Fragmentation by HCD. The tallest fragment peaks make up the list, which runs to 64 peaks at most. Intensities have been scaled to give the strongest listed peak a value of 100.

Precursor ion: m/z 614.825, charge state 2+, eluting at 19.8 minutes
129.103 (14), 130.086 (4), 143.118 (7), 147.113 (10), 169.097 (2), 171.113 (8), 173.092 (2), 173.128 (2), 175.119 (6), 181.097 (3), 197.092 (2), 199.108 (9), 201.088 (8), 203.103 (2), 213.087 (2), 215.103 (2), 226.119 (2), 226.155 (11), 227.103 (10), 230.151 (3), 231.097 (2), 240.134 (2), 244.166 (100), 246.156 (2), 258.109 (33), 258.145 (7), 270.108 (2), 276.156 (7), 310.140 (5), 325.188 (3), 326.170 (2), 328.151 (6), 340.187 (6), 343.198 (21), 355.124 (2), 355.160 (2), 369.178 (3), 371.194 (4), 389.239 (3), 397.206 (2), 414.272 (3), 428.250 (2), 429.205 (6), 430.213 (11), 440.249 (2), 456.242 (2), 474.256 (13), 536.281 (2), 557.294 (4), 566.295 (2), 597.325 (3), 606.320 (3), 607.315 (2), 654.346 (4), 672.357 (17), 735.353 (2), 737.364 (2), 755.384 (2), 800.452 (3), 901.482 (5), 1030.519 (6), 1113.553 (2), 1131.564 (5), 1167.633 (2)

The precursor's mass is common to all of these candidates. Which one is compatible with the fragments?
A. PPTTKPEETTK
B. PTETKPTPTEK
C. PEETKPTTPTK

Answer: B
In terms of matched b and y ions, the counts are 3 for A, 10 for B and 3 for C.

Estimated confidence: secure
Peak assignments: y1-H2O = 129.103; y1-NH3 = 130.086; y1 = 147.113; a2 = 171.113; b2-H2O = 181.097; b2 = 199.108; y2-H2O = 258.145; y2 = 276.156; b3-H2O = 310.140; b3 = 328.151; int(PTPT) = 397.206; int(TKPT) = 428.250; y4-H2O = 456.242; y4 = 474.256; b5 = 557.294; y10++ = 566.295; b6 = 654.346; y6 = 672.357; y7 = 800.452